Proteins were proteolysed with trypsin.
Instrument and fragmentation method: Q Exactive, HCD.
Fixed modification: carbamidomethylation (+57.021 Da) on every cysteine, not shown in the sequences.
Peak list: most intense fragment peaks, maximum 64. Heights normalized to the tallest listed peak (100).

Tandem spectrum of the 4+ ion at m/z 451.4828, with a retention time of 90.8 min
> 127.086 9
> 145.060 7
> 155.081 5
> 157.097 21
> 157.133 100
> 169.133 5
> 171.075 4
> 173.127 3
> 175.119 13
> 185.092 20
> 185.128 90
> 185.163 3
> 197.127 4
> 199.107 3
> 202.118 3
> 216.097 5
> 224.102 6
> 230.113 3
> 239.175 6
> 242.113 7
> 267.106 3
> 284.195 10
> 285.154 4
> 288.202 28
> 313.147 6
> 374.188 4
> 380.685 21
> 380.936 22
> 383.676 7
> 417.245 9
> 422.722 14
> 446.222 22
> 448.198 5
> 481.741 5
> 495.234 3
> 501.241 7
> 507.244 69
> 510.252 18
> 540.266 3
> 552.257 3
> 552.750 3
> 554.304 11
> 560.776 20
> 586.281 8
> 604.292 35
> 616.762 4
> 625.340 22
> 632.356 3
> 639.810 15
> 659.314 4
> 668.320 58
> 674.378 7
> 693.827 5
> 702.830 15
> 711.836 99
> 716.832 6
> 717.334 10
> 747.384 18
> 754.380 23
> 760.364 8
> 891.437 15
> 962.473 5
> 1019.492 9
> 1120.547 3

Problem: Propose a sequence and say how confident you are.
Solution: AIVPSGASTGAHEAHELR
Estimated probability: 0.99
Alternative assignments: n/a

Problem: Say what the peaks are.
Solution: int. SG at 145.060 | int. PS-28 at 157.097 | a2 at 157.133 | int. VP-28 at 169.133 | y1 at 175.119 | int. PS at 185.092 | b2 at 185.128 | int. VP at 197.127 | int. SGA at 216.097 | int. PSG-18 at 224.102 | int. TGA at 230.113 | int. PSG at 242.113 | int. HE at 267.106 | b3 at 284.195 | y2 at 288.202 | int. PSGA at 313.147 | y10^3 at 374.188 | y15^4 at 380.685 | y15^4 M+1 at 380.936 | y3 at 417.245 | y7^2 at 446.222 | y8^2 at 481.741 | y9-18^2 at 501.241 | y15^3 at 507.244 | y9^2 at 510.252 | y16^3 at 540.266 | y10-17^2 at 552.257 | y4 at 554.304 | y10^2 at 560.776 | y11^2 at 604.292 | y5 at 625.340 | y12^2 at 639.810 | y13-18^2 at 659.314 | y13^2 at 668.320 | y14-18^2 at 702.830 | y14^2 at 711.836 | y6 at 754.380 | y15^2 at 760.364 | y7 at 891.437 | y8 at 962.473 | y9 at 1019.492 | y10 at 1120.547